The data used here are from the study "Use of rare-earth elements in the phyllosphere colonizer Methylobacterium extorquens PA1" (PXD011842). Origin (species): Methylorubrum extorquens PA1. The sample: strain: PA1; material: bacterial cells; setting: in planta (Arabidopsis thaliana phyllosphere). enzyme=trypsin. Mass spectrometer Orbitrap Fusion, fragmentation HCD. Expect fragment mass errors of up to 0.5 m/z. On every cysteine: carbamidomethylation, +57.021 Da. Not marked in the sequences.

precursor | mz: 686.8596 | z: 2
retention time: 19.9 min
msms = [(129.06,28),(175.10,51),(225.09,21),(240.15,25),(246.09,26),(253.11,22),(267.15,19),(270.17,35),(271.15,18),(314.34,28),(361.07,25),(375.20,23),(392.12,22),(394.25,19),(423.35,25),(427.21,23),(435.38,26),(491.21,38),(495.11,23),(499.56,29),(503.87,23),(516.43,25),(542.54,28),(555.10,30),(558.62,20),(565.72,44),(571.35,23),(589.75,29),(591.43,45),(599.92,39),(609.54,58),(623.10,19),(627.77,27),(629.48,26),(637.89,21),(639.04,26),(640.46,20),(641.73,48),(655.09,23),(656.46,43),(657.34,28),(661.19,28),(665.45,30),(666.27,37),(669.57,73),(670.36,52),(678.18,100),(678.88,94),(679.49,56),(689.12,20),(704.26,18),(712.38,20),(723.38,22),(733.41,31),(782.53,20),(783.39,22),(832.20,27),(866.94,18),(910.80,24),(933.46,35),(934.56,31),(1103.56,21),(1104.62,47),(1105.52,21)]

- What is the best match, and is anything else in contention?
  IRAVAEAAQACGR
Conf.: 0.99

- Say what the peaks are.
  175.10 [y1], 392.12 [y3], 591.43 [y5], 733.41 [y7], 933.46 [y9], 1103.56 [y11], 270.17 [b2], 640.46 [b6], 782.53 [b8], 571.35 [b11^2+], 599.92 [b12^2+], 375.20 [y3-17], 253.11 [b2-17], 423.35 [b4-17], 678.18 [precursor-18^2+]

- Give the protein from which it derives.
  MBL fold metallo-hydrolase (BK022_09665, A0A1S1PA35), residues 243 to 255; number of other genes with the same peptide: 1.

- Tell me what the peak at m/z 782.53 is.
  m/z 782.53 is labelled b8, which refers to the first 8 residues (IRAVAEAA), charge 1+.

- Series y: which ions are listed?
  y1, y3, y5, y7, y9 and y11.

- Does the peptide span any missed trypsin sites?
  The count is 1, after R2.